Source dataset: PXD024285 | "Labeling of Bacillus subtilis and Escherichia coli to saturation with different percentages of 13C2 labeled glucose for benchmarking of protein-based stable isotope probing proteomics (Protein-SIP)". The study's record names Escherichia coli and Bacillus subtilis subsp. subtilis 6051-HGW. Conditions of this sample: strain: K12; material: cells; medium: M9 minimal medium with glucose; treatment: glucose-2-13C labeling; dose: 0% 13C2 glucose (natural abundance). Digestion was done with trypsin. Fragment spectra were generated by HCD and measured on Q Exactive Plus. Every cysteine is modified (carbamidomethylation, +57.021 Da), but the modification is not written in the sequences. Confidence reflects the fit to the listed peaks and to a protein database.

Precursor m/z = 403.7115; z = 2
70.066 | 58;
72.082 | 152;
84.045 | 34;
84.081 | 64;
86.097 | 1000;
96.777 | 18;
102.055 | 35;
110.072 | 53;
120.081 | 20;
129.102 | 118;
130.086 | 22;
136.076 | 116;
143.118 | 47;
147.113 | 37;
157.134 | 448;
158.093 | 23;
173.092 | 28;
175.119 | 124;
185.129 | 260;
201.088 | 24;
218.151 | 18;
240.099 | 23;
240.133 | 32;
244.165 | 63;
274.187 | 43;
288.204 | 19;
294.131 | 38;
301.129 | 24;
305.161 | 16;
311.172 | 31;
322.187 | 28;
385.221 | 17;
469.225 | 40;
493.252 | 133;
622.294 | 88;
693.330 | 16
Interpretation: LAEGNFR
Chance of being right: 99%
Could also be: none close
Modified residues: none | Intensity explained: 69% | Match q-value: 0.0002 | Protein: Protein TraV (traV, P41069)
Assignments: 84.045 Imm-E-H2O; 86.097 Imm-L/I; 102.055 Imm-E; 120.081 Imm-F; 157.134 a2; 158.093 y1-NH3; 173.092 int AE-CO; 175.119 y1; 185.129 b2; 201.088 int AE; 305.161 y2-NH3; 322.187 y2; 493.252 y4; 622.294 y5; 693.330 y6